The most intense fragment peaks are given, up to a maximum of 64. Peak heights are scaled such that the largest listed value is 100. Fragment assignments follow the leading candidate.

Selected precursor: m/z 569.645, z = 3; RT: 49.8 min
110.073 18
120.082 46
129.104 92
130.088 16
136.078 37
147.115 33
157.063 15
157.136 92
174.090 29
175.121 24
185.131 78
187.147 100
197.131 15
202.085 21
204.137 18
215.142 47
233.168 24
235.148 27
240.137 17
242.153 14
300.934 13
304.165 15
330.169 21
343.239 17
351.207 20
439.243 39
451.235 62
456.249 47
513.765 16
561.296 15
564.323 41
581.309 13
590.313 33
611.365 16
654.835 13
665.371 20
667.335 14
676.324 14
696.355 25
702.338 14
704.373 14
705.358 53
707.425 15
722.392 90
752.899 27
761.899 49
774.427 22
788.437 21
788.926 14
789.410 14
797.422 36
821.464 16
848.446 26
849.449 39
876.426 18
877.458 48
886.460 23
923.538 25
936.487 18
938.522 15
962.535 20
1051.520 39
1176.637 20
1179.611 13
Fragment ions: {"175.12": "y1", "304.17": "y2", "451.24": "y3", "564.32": "y4", "665.37": "y5", "722.39": "y6", "821.46": "y7", "936.49": "y8", "1051.52": "y9", "1179.61": "y10", "590.31": "y10(2+)", "654.84": "y11(2+)", "705.36": "y12(2+)", "761.90": "y13(2+)", "797.42": "y14(2+)", "185.13": "b2", "886.46": "b8", "704.37": "y6-H2O", "581.31": "y10-H2O(2+)", "696.36": "y12-H2O(2+)", "752.90": "y13-H2O(2+)", "157.14": "a2", "187.15": "int IT-CO", "197.13": "int IT-H2O", "215.14": "int IT", "120.08": "Imm-F"}
Possible sequences:
#1 LAITEKDDVGTLFER | firm, 99%
Monoisotopic mass: 1705.8887 Da; Backbone bonds with an ion: 14 of 14; Measured neutral mass: 1705.913 Da; Residues the ladder does not order: none

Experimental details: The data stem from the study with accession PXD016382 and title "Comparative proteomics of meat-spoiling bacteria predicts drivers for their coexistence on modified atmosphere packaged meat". The peptides come from proteins digested with trypsin. Run on Q Exactive HF-X, fragmented with HCD.